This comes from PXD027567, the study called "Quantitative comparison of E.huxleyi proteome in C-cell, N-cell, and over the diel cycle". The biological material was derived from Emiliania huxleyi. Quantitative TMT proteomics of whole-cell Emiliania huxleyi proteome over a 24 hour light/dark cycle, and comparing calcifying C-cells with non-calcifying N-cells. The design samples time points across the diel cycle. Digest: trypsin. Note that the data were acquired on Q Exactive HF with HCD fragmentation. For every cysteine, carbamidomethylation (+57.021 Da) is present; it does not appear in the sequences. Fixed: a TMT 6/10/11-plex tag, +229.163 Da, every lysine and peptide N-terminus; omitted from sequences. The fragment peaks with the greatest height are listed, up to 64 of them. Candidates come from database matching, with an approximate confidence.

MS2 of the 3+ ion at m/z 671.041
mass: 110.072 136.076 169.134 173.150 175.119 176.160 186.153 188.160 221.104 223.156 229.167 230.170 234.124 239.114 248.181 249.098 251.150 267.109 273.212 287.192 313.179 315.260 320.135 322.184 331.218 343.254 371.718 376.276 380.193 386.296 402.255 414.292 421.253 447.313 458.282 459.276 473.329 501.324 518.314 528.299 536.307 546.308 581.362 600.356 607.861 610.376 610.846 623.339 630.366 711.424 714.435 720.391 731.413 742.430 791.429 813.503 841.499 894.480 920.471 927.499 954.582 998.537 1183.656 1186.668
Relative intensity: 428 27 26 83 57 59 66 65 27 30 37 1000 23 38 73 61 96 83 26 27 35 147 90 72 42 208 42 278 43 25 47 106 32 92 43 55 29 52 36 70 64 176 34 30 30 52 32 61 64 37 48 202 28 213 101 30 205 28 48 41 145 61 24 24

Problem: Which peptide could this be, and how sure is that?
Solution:
  TAGSPVVLHEAPSCK (almost certain, 99%)

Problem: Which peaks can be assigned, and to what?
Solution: H immonium (110.072), intact tag (230.170), b1+ (331.218), y1+ (376.276), LHE internal (380.193), b2+ (402.255), b3+ (459.276), a4+ (518.314), b4-H2O+ (528.299), y2+ (536.307), b4+ (546.308), b10++ (610.846), y3+ (623.339), a6+ (714.435), y4+ (720.391), b6+ (742.430), y5+ (791.429), a7+ (813.503), b7+ (841.499), y6+ (920.471), b8+ (954.582)
Likely also present: LASETYAK (2+, m/z 670.90): b2+ (414.292), y2+ (447.313), b3+ (501.324), y3+ (610.376), b4+ (630.366), y4+ (711.424), b5+ (731.413), b6+ (894.480), y6+ (927.499), y7+ (998.537)